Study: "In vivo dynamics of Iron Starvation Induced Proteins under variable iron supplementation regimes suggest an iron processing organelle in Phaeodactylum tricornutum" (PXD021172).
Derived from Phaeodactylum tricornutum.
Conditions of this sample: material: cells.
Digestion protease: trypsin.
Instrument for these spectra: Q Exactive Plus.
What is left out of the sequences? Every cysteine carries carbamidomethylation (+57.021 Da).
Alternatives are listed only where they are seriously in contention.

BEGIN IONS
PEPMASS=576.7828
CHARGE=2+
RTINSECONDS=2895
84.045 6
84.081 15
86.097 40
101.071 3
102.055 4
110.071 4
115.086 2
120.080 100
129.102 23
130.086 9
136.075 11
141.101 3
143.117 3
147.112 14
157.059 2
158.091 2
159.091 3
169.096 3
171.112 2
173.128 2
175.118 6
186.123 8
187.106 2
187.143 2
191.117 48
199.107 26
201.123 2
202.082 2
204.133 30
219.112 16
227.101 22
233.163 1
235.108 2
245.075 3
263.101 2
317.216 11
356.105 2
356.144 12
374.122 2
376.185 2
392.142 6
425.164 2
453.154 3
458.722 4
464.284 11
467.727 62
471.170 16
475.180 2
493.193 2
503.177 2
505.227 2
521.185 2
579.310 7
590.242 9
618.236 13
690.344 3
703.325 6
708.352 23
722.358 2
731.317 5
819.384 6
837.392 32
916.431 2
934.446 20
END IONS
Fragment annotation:
ion	m/z
y1	147.112
y2	204.133
y3	317.216
y4	464.284
y5	579.310
y6	708.352
y7	837.392
y8	934.446
y8^2	467.727
b2	219.112
y1-H2O	129.102
y1-NH3	130.086
y2-H2O	186.123
y2-NH3	187.106
y6-H2O	690.344
y7-H2O	819.384
y8-H2O	916.431
y8-H2O^2	458.722
a2	191.117
int. AP-CO	141.101
int. LG-CO	143.117
int. AP	169.096
int. LG	171.112
int. PE-CO	199.107
int. PE	227.101
int. DF-CO	235.108
int. ED	245.075
int. DF	263.101
int. PEE	356.144
int. DFL	376.185
int. EDF	392.142
int. PEED	471.170
int. EDFL	505.227
int. EEDF	521.185
int. PEEDF	618.236
int. PEEDFL	731.317
E-H2O immonium	84.045
K-NH3 immonium	84.081
L/I immonium	86.097
E immonium	102.055
F immonium	120.080
Candidate peptides: {"FAPEEDFLGK": 0.99}
Modifications: none
Formula: C54H77N11O17
Theoretical neutral mass: 1151.5499 Da
Precursor mass error: +1.0 ppm
Intensity explained: 89%
Backbone bonds with an ion: 8 of 9
Protein: Uncharacterized protein (PHATRDRAFT_44724, B7FVE9)
Organism: Phaeodactylum tricornutum
Precursor neutral mass: 1151.551 Da
Residues the ladder does not order: F1-A2